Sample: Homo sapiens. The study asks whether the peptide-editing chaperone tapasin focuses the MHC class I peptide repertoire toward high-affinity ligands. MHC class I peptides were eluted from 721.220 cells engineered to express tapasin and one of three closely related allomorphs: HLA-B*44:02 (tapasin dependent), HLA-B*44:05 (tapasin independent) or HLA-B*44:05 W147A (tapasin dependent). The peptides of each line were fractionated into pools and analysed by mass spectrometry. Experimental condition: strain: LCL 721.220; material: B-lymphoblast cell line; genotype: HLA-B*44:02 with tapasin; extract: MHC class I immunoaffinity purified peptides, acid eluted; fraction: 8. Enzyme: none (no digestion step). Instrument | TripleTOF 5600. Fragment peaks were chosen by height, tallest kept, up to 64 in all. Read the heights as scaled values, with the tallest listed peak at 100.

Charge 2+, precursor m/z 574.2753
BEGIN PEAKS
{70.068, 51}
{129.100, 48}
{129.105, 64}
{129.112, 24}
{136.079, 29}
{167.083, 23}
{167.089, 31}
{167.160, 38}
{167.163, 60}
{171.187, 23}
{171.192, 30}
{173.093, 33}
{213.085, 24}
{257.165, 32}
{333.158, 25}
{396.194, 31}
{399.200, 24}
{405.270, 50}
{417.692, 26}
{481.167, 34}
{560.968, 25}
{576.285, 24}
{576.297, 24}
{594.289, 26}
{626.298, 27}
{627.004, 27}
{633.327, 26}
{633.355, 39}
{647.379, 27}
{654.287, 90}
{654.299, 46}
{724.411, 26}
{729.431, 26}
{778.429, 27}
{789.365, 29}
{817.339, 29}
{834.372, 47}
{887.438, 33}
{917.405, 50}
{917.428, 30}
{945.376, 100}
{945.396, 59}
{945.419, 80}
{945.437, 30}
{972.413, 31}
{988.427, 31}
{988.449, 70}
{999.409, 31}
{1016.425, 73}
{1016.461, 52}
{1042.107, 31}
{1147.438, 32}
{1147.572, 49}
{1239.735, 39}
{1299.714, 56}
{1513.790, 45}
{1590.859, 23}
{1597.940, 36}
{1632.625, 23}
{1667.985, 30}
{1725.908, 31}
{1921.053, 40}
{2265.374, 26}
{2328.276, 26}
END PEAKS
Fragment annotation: y6 (778.429); b5 (654.287); b6 (817.339); b7 (945.396); b8 (1016.461); y5-NH3 (633.327); b8-NH3 (999.409); a2 (213.085); a8 (988.449)
Likeliest peptide: [Gln->pyro-Glu]-QEEQRYQAL (high)
PTMs: cyclisation to pyroglutamate on the N-terminus
Elemental formula: C49H74N14O18
Theoretical neutral mass: 1146.5306 Da
Bond coverage: 5 of 8
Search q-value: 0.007
Order not fixed by the main ion series: Q1-E3, Q4-R5